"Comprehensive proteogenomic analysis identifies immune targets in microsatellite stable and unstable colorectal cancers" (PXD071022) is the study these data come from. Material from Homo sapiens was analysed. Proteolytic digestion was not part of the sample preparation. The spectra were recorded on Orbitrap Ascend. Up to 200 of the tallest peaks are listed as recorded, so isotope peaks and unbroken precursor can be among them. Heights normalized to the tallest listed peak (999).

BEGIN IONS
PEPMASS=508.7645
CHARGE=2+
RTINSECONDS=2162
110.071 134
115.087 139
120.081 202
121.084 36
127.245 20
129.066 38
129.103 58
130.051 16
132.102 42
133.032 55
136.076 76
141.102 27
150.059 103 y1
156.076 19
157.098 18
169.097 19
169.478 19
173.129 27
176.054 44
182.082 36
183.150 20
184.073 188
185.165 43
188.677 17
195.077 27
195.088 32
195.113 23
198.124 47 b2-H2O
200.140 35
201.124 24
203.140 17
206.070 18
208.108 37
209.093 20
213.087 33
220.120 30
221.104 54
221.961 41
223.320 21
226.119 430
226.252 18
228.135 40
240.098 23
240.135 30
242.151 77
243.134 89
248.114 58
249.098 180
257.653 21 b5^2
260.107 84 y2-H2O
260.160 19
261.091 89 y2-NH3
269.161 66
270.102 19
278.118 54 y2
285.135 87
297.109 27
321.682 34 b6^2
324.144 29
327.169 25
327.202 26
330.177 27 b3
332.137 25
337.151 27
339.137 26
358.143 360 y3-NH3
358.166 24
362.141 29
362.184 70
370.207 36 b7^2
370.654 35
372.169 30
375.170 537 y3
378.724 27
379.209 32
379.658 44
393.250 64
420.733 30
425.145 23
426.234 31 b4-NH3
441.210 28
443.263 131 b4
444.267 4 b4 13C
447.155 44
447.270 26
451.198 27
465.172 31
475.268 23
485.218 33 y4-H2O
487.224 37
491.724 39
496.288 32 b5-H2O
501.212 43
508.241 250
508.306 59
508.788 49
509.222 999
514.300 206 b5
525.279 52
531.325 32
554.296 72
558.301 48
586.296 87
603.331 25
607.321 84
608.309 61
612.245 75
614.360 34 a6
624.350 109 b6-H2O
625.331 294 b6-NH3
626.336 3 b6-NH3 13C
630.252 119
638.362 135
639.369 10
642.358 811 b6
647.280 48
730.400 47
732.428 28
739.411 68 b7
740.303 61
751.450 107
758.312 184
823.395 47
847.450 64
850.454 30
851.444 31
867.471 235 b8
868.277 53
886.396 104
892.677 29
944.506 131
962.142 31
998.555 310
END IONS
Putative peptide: KSNLAQPQM
Estimated probability: 99%
Elemental formula: C42H73N13O14S
Calculated monoisotopic mass: 1015.5121 Da
Precursor mass error: +2.3 ppm
Cleavages seen: 6 of 8
Protein match: Protein transport protein Sec24D (SEC24D, O94855)
Residues: 500-508
Organism: Homo sapiens
Another precursor seems to contribute: QHIIAGQHI, 2+, precursor 508.79. Ions: y1 132.102, y2 269.161, b3 379.209, y5 525.279, y6 638.362, y7 751.450